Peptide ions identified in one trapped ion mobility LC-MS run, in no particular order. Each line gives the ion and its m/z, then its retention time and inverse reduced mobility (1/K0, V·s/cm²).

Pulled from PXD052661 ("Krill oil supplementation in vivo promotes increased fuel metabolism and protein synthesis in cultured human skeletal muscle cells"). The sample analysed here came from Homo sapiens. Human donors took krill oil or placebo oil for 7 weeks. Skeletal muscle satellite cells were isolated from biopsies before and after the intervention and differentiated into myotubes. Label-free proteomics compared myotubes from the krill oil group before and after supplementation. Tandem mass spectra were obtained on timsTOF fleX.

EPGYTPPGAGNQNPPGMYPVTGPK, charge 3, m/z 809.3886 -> 1/K0 0.866, RT 27.3 min
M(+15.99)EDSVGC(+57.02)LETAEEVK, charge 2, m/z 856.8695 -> 1/K0 0.982, RT 21.4 min
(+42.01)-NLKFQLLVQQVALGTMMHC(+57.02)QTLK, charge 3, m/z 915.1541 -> 1/K0 0.891, RT 65.5 min
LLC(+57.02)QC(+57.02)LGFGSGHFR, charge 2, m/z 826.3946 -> 1/K0 0.981, RT 27.1 min
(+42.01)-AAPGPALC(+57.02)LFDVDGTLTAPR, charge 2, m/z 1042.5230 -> 1/K0 1.153, RT 58.1 min
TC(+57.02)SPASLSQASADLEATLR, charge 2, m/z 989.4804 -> 1/K0 1.032, RT 38.0 min
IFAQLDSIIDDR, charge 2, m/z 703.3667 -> 1/K0 0.891, RT 41.4 min
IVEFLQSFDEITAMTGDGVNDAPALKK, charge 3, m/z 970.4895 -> 1/K0 0.889, RT 53.8 min
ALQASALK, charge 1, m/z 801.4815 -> 1/K0 1.187, RT 11.5 min
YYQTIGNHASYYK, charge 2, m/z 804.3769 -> 1/K0 0.940, RT 13.9 min
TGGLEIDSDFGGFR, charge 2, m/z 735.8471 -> 1/K0 0.891, RT 35.7 min
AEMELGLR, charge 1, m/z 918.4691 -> 1/K0 1.258, RT 21.5 min
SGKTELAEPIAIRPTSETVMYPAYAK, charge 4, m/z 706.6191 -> 1/K0 0.890, RT 30.7 min
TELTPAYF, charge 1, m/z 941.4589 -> 1/K0 1.270, RT 35.6 min
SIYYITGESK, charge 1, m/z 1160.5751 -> 1/K0 1.273, RT 20.1 min
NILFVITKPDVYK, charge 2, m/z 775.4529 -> 1/K0 0.972, RT 35.3 min
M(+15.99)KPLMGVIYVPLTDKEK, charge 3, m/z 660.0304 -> 1/K0 0.896, RT 31.1 min